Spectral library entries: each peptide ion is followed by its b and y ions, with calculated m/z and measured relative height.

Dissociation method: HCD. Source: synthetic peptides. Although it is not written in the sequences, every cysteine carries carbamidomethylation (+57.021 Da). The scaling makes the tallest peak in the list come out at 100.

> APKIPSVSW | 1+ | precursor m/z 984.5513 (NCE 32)
169.10 ... 14 [b2+]
205.10 ... 5 [y1+]
292.13 ... 10 [y2+]
297.19 ... 50 [b3+]
391.20 ... 5 [y3+]
410.28 ... 100 [b4+]
507.33 ... 7 [b5+]
575.28 ... 96 [y5+]
594.36 ... 3 [b6+]
688.37 ... 12 [y6+]
693.43 ... 25 [b7+]
780.46 ... 9 [b8+]
816.46 ... 8 [y7+]
913.51 ... 4 [y8+]

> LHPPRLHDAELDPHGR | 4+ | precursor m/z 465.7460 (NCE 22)
185.10 ... 1 [y3++]
201.12 ... 1 [b5+++]
232.14 ... 1 [y2+]
233.63 ... 39 [y4++]
251.15 ... 30 [b2+]
369.20 ... 2 [y3+]
389.54 ... 1 [b10+++]
466.25 ... 100 [y4+]
537.28 ... 61 [y14+++]
583.81 ... 4 [b10++]
640.35 ... 1 [b11++]
697.86 ... 16 [b12++]
756.89 ... 1 [y13++]

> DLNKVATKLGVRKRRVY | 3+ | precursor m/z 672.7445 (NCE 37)
182.08 ... 18 [y1+]
229.12 ... 22 [b2+]
343.16 ... 5 [b3+]
437.25 ... 8 [y3+]
517.32 ... 4 [y8++]
570.32 ... 8 [b5+]
637.91 ... 5 [y10++]
688.44 ... 13 [y11++]
721.45 ... 4 [y5+]
723.95 ... 100 [y12++]
773.49 ... 90 [y13++]
837.54 ... 28 [y14++]
877.55 ... 4 [y6+]
894.56 ... 28 [y15++]

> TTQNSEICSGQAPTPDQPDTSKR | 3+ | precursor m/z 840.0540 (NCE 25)
175.12 ... 6 [y1+]
203.10 ... 13 [b2+]
331.16 ... 6 [b3+]
352.19 ... 26 [y6++]
416.22 ... 13 [y7++]
445.20 ... 10 [b4+]
491.29 ... 11 [y4+]
522.26 ... 100 [y9++]
532.24 ... 7 [b5+]
621.31 ... 74 [y11++]
656.83 ... 35 [y12++]
661.28 ... 7 [b6+]
703.37 ... 31 [y6+]
749.37 ... 16 [y14++]
774.36 ... 15 [b7+]
792.88 ... 22 [y15++]
872.90 ... 85 [y16++]
929.44 ... 83 [y17++]
993.96 ... 50 [y18++]
1037.48 ... 85 [y19++]
1043.51 ... 31 [y9+]
1094.50 ... 90 [y20++]
1241.61 ... 36 [y11+]
1277.54 ... 10 [b12+]
1312.65 ... 8 [y12+]

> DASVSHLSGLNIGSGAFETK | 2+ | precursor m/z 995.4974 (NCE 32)
147.11 ... 54 [y1+]
187.07 ... 38 [b2+]
248.16 ... 100 [y2+]
274.10 ... 45 [b3+]
377.20 ... 25 [y3+]
524.27 ... 60 [y4+]
595.31 ... 34 [y5+]
597.26 ... 81 [b6+]
652.33 ... 58 [y6+]
710.35 ... 59 [b7+]
739.36 ... 50 [y7+]
765.90 ... 37 [y15++]
796.38 ... 91 [y8+]
797.38 ... 65 [b8+]
809.42 ... 35 [y16++]
854.40 ... 37 [b9+]
967.48 ... 50 [b10+]
1023.51 ... 30 [y10+]
1081.53 ... 39 [b11+]
1194.61 ... 68 [b12+]
1280.65 ... 87 [y13+]
1393.73 ... 51 [y14+]

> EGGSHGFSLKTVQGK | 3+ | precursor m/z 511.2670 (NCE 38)
147.11 ... 28 [y1+]
187.07 ... 8 [b2+]
204.13 ... 61 [y2+]
330.71 ... 12 [y6++]
332.19 ... 49 [y3+]
387.25 ... 2 [y7++]
430.76 ... 4 [y8++]
431.26 ... 43 [y4+]
468.18 ... 4 [b5+]
500.75 ... 2 [b10++]
504.30 ... 3 [y9++]
525.21 ... 6 [b6+]
532.31 ... 100 [y5+]
532.81 ... 13 [y10++]
600.80 ... 2 [b12++]
601.34 ... 14 [y11++]
644.85 ... 2 [y12++]
660.40 ... 40 [y6+]
672.27 ... 6 [b7+]
673.36 ... 3 [y13++]
693.34 ... 5 [b14++]
701.88 ... 9 [y14++]
759.31 ... 9 [b8+]
773.49 ... 6 [y7+]
860.52 ... 8 [y8+]
872.39 ... 7 [b9+]
1007.59 ... 2 [y9+]
1064.61 ... 7 [y10+]
1200.60 ... 2 [b12+]

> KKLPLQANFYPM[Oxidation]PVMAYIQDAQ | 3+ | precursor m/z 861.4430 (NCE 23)
129.10 ... 14 [b2++]
147.08 ... 100 [y1+]
218.11 ... 15 [y2+]
461.20 ... 4 [y4+]
520.82 ... 6 [b9++]
602.35 ... 13 [b10++]
724.39 ... 9 [b12++]
822.45 ... 9 [b14++]
887.97 ... 6 [b15++]
923.49 ... 24 [b16++]
1005.02 ... 60 [b17++]
1061.57 ... 60 [b18++]
1125.59 ... 21 [b19++]
1183.11 ... 21 [b20++]
1218.63 ... 31 [b21++]

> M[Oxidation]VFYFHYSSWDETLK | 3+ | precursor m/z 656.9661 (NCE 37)
147.11 ... 89 [y1+]
247.11 ... 36 [b2+]
260.20 ... 34 [y2+]
361.24 ... 36 [y3+]
394.18 ... 30 [b3+]
490.29 ... 36 [y4+]
605.31 ... 30 [y5+]
633.29 ... 43 [y10++]
704.31 ... 13 [b5+]
791.39 ... 27 [y6+]
861.89 ... 10 [y13++]
878.43 ... 30 [y7+]
965.46 ... 100 [y8+]
1128.52 ... 86 [y9+]
1265.58 ... 24 [y10+]

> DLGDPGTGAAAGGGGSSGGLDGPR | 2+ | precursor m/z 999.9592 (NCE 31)
175.12 ... 8 [y1+]
229.12 ... 16 [b2+]
272.17 ... 3 [y2+]
286.14 ... 6 [b3+]
329.19 ... 100 [y3+]
401.17 ... 11 [b4+]
444.22 ... 7 [y4+]
555.24 ... 5 [b6+]
557.30 ... 2 [y5+]
608.29 ... 2 [y15++]
656.29 ... 16 [b7+]
671.35 ... 7 [y7+]
713.31 ... 6 [b8+]
722.84 ... 2 [y18++]
758.38 ... 6 [y8+]
784.35 ... 17 [b9+]
799.88 ... 94 [y20++]
845.41 ... 6 [y9+]
855.38 ... 11 [b10+]
857.39 ... 3 [y21++]
902.43 ... 10 [y10+]
926.42 ... 7 [b11+]
959.45 ... 12 [y11+]
983.44 ... 3 [b12+]
1016.48 ... 20 [y12+]
1073.50 ... 63 [y13+]
1144.53 ... 44 [y14+]
1215.57 ... 36 [y15+]
1286.61 ... 13 [y16+]
1343.63 ... 29 [y17+]
1442.61 ... 1 [b19+]
1444.68 ... 6 [y18+]
1501.70 ... 5 [y19+]
1598.75 ... 10 [y20+]

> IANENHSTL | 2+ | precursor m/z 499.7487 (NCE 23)
132.10 ... 8 [y1+]
185.13 ... 50 [b2+]
233.15 ... 6 [y2+]
299.17 ... 5 [b3+]
320.18 ... 1 [y3+]
383.68 ... 2 [b7++]
407.69 ... 13 [y7++]
428.21 ... 3 [b4+]
434.20 ... 14 [b8++]
443.21 ... 9 [y8++]
457.24 ... 3 [y4+]
542.26 ... 1 [b5+]
571.28 ... 9 [y5+]
679.32 ... 3 [b6+]
700.33 ... 12 [y6+]
766.35 ... 6 [b7+]
814.37 ... 100 [y7+]
867.40 ... 16 [b8+]
885.41 ... 65 [y8+]

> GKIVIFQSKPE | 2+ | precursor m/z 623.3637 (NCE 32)
148.06 ... 1 [y1+]
186.12 ... 91 [b2+]
245.11 ... 100 [y2+]
299.21 ... 54 [b3+]
368.19 ... 1 [y6++]
373.21 ... 15 [y3+]
398.28 ... 43 [b4+]
424.73 ... 1 [y7++]
460.24 ... 16 [y4+]
501.31 ... 1 [b9++]
511.36 ... 20 [b5+]
549.84 ... 1 [b10++]
588.30 ... 11 [y5+]
594.85 ... 1 [y10++]
658.43 ... 7 [b6+]
735.37 ... 34 [y6+]
786.49 ... 4 [b7+]
848.45 ... 25 [y7+]
873.52 ... 4 [b8+]
947.52 ... 27 [y8+]
1001.61 ... 9 [b9+]
1060.60 ... 14 [y9+]

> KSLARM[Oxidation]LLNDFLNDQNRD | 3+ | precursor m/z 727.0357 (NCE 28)
134.04 ... 5 [y1+]
216.13 ... 5 [b2+]
290.15 ... 4 [y2+]
381.16 ... 5 [y6++]
404.19 ... 9 [y3+]
408.74 ... 8 [b7++]
437.70 ... 6 [y7++]
465.28 ... 29 [b8++]
511.24 ... 4 [y8++]
522.31 ... 16 [b9++]
532.25 ... 26 [y4+]
579.82 ... 70 [b10++]
647.27 ... 28 [y5+]
653.35 ... 46 [b11++]
703.39 ... 3 [b6+]
709.89 ... 34 [b12++]
761.32 ... 100 [y6+]
766.92 ... 9 [b13++]
824.43 ... 13 [b14++]
874.40 ... 48 [y7+]
888.46 ... 3 [b15++]
925.94 ... 8 [y15++]
929.56 ... 6 [b8+]
982.49 ... 13 [y16++]
1021.47 ... 25 [y8+]
1026.00 ... 45 [y17++]
1043.60 ... 3 [b9+]
1136.50 ... 9 [y9+]
1158.63 ... 6 [b10+]
1250.54 ... 13 [y10+]